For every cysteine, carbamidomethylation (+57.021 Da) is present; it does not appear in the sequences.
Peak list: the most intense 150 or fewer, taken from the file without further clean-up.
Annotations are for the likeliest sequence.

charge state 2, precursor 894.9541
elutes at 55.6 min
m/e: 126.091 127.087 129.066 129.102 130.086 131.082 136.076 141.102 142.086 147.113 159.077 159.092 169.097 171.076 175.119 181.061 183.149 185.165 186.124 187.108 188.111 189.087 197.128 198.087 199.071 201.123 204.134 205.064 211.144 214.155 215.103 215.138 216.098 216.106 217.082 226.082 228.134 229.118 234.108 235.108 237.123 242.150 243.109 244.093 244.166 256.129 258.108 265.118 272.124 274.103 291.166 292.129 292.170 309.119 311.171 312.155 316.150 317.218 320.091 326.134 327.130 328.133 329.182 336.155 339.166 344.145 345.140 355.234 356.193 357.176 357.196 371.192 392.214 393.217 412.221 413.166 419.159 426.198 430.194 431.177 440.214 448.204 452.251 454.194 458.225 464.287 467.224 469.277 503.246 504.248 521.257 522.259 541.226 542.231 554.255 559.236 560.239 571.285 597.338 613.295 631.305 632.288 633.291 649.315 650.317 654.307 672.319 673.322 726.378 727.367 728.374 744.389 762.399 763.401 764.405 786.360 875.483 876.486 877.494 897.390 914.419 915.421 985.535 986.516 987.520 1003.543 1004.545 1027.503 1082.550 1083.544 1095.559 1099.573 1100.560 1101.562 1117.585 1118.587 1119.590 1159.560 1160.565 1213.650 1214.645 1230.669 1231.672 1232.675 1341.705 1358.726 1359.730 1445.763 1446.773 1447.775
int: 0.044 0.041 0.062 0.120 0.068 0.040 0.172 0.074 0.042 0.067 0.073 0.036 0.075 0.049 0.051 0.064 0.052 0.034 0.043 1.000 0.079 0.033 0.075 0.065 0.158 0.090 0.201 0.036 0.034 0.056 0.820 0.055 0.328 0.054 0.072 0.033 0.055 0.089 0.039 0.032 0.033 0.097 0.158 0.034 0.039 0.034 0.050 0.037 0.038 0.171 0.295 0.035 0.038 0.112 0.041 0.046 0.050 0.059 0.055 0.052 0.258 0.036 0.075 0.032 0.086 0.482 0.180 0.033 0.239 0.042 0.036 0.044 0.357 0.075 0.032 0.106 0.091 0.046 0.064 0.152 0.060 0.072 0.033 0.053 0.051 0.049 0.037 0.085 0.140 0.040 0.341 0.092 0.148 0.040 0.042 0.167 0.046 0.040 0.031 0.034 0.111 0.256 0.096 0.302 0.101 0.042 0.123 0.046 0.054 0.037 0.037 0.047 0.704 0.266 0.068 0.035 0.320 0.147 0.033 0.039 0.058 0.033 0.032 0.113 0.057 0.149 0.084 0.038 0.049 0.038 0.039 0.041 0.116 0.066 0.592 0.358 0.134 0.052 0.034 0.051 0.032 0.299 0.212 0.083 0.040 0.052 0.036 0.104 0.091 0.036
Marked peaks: nothing assigned
Putative peptide: no peptide assigned
Observed mass: 1787.894 Da

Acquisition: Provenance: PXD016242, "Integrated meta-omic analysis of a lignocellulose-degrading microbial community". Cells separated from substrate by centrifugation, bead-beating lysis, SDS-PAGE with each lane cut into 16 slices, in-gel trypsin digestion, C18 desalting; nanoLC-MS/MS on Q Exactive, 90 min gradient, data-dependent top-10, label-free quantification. Peptides were produced with trypsin as the protease. Peptides were fragmented with HCD and the spectra were recorded on Q Exactive.